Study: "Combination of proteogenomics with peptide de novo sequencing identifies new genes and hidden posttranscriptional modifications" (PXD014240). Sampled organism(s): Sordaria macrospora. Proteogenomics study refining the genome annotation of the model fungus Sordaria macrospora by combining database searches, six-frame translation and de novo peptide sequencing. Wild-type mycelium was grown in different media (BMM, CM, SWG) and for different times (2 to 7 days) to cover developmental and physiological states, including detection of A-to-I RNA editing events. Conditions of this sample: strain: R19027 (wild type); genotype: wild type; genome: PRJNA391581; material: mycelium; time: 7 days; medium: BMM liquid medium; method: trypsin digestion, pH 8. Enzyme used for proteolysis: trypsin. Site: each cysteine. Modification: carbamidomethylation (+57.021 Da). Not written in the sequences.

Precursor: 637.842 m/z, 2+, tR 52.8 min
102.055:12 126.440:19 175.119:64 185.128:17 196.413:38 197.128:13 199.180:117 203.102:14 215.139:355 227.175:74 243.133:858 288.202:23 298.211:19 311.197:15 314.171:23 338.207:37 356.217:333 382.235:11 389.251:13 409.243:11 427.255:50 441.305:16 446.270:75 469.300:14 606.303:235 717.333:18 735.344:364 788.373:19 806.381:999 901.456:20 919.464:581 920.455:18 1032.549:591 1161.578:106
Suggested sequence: IELLAECGTLR - confident, 99%
PTMs: only the fixed ones; Molecular formula: C54H95N15O18S; Share of listed intensity explained: 97%; Bonds covered: 10 of 10; Source protein: DUF7907 domain-containing protein (SMACR_09233, A0A8S8ZDT7); Protein positions: 225-235; Taxon: Sordaria macrospora; Residues whose order the peaks leave open: none
Interpreted peaks: 175.119 y1 +R, 288.202 y2 +L, 389.251 y3 +T, 446.270 y4 +G, 606.303 y5 +C, 735.344 y6 +E, 806.381 y7 +A, 919.464 y8 +L, 1032.549 y9 +L, 1161.578 y10 +E, 243.133 b2 +IE, 356.217 b3 +L, 469.300 b4 +L, 717.333 y6-H2O, 788.373 y7-H2O, 901.456 y8-H2O, 338.207 b3-H2O, 215.139 a2, 441.305 a4, 185.128 int LA, 199.180 int LL-CO, 227.175 int LL, 298.211 int LLA, 314.171 int LAE, 427.255 int ELLA, 102.055 imm(E)